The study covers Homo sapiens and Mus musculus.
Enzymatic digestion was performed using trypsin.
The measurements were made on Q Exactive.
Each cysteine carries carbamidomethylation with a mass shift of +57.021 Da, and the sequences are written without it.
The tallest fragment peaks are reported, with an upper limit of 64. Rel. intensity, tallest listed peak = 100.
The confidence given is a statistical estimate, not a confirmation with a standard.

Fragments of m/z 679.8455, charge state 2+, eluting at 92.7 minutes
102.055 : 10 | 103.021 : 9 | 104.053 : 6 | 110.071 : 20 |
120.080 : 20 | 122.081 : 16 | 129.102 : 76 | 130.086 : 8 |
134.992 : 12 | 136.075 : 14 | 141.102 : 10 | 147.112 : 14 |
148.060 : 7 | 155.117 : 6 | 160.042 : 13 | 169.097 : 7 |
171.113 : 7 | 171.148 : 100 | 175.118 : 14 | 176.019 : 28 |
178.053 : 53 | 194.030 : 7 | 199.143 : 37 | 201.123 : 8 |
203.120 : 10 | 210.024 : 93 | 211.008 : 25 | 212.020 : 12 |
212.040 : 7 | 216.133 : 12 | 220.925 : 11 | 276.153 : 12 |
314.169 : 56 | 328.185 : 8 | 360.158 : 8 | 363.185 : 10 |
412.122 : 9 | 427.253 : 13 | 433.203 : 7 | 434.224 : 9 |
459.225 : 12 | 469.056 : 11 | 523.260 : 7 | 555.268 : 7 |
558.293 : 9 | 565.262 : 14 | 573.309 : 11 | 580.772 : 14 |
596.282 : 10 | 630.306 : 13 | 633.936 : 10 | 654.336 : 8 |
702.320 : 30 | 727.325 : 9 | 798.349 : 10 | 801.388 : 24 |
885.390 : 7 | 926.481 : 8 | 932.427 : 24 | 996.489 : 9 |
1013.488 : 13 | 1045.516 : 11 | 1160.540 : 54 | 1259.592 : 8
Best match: no peptide assigned
Observed mass: 1357.676 Da